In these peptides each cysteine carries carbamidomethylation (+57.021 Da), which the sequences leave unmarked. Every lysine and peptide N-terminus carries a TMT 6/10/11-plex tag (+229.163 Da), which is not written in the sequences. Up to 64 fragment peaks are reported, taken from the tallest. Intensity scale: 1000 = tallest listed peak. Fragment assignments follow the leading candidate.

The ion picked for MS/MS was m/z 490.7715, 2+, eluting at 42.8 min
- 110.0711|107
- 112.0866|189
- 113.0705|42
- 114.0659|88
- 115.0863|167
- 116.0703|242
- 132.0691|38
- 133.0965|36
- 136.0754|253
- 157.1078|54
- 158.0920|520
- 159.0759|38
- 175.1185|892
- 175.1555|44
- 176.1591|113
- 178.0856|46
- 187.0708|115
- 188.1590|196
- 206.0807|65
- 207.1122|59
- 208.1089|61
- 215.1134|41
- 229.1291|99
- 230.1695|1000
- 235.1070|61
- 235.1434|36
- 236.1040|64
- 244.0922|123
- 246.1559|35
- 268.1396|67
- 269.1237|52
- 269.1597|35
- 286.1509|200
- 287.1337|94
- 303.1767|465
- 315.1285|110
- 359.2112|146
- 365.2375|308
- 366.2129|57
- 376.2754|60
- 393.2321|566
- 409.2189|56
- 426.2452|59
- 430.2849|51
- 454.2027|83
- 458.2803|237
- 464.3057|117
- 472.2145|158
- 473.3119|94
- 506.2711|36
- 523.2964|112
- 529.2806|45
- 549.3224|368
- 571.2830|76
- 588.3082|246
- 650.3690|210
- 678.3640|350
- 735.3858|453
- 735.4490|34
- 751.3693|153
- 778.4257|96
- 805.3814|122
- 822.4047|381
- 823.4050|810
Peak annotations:
175.1185  y1 +R
246.1559  y2 +A
303.1767  y3 +G
588.3082  y6 +VGE
393.2321  b1 +Y
549.3224  b3 +VG
678.3640  b4 +E
735.3858  b5 +G
157.1078  y1-H2O
158.0920  y1-NH3
229.1291  y2-NH3
286.1509  y3-NH3
472.2145  y5-NH3
571.2830  y6-NH3
365.2375  a1
464.3057  a2
650.3690  a4
159.0759  int GE-CO
187.0708  int GE
244.0922  int GEG
315.1285  int GEGA
112.0866  imm. R-NH3
136.0754  imm. Y
230.1695  tag ion
Shortlist: {"YVGEGAR": 0.95}
Modifications: only the fixed ones
Intensity explained: 61%
Bond coverage: 5 of 6
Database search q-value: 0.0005
Protein's organism: Homo sapiens
Measured neutral mass: 979.528 Da

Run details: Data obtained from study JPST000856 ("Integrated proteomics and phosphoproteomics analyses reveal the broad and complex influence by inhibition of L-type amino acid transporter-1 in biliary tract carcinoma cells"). Derived from Homo sapiens. Proteolysis was carried out with trypsin. Mass spectrometer used: Q Exactive.